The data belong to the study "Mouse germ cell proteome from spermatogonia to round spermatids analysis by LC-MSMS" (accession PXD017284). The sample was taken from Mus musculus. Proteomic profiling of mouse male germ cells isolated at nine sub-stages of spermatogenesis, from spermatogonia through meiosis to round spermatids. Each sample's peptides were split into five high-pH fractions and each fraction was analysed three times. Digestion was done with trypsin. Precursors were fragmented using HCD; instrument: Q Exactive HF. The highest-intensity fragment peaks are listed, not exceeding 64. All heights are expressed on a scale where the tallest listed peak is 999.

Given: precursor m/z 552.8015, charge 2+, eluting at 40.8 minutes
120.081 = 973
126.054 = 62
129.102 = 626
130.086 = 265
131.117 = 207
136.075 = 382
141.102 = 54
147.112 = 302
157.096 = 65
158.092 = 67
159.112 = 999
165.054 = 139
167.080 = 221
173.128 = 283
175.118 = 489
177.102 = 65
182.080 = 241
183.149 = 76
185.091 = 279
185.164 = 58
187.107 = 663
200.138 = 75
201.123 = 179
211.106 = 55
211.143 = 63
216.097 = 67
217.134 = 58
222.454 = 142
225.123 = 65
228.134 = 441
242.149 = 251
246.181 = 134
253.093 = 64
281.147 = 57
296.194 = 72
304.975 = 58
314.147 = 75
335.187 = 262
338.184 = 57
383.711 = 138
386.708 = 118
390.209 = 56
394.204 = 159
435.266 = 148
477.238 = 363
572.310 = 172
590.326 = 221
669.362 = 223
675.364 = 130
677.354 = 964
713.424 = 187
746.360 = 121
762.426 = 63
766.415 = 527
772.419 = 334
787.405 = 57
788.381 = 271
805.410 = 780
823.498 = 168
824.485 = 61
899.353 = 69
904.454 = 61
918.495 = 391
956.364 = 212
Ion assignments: 175.118 is y1 | 390.209 is y3 | 477.238 is y4 | 590.326 is y5 | 677.354 is y6 | 805.410 is y7 | 918.495 is y8 | 187.107 is b2 | 158.092 is y1-NH3 | 572.310 is y5-H2O | 787.405 is y7-H2O | 788.381 is y7-NH3 | 394.204 is y7-H2O^2 | 159.112 is a2
Peptide call: SVIQSLSNTR (secure, 99%)
Theoretical neutral mass: 1103.5935 Da | Mass error: -4.6 ppm | Bond coverage: 7 of 9 | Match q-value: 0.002 | Peptide ends: one end was not made by the enzyme | Order not fixed by the main ion series: S1-V2, N8-T9